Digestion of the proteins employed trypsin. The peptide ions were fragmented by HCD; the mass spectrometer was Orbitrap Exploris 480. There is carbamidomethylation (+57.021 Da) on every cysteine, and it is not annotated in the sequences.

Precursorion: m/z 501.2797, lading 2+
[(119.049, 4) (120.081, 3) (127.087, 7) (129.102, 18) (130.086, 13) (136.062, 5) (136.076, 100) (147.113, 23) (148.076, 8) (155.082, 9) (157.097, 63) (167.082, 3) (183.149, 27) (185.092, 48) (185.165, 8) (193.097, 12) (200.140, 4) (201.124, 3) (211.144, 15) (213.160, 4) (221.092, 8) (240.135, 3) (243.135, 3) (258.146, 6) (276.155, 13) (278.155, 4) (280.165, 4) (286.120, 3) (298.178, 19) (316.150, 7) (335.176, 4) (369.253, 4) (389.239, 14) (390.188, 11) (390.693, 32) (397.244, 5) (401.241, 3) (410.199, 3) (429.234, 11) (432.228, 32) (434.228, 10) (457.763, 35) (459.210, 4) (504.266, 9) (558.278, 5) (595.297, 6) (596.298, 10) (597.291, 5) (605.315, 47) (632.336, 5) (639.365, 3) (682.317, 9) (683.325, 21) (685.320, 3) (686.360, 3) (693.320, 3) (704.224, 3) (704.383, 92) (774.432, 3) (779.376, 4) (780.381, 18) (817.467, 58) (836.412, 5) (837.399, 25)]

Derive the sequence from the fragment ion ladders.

From precursor m/z 501.2797 and charge 2+, the neutral mass comes to 1000.545 Da.

Reading from the C-terminal end, the y series starts at water plus a proton (19.018):
y1 147.113: +128.095 = K
y2 276.155: +129.042 = E
y3 389.239: +113.084 = L/I
y4 504.266: +115.027 = D
y5 605.315: +101.049 = T
y6 704.383: +99.068 = V
y7 817.467: +113.084 = L/I
Going from the last y ion to the whole peptide (MH+): 184.09 = tentatively P + S, order unknown

b series (read from the N-terminus; start 1.007, a proton):
b2 185.092: +184.085 = tentatively P + S, order unknown
b3 298.178: +113.086 = L/I
b4 397.244: +99.066 = V

What the steps support is [184.085 Da]LVTDLEK; they leave the rest open. L = Leu or Ile.

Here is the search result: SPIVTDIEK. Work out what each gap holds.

SP weighs 184.085, for the gap of 184.085.
The whole peptide comes to 1000.544 Da, against 1000.545 measured.

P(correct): 0.99
Matched peaks: 147.113 y1, 276.155 y2, 389.239 y3, 504.266 y4, 605.315 y5, 704.383 y6, 817.467 y7, 457.763 y8²⁺, 185.092 b2, 298.178 b3, 397.244 b4, 129.102 y1-H2O, 130.086 y1-NH3, 258.146 y2-H2O, 167.082 b2-H2O, 280.165 b3-H2O, 157.097 a2, 183.149 internal PI-CO, 185.165 internal IV-CO, 201.124 internal VT, 211.144 internal PI, 213.160 internal IV, 243.135 internal IE, 316.150 internal VTD, 429.234 internal IVTD, 459.210 internal TDIE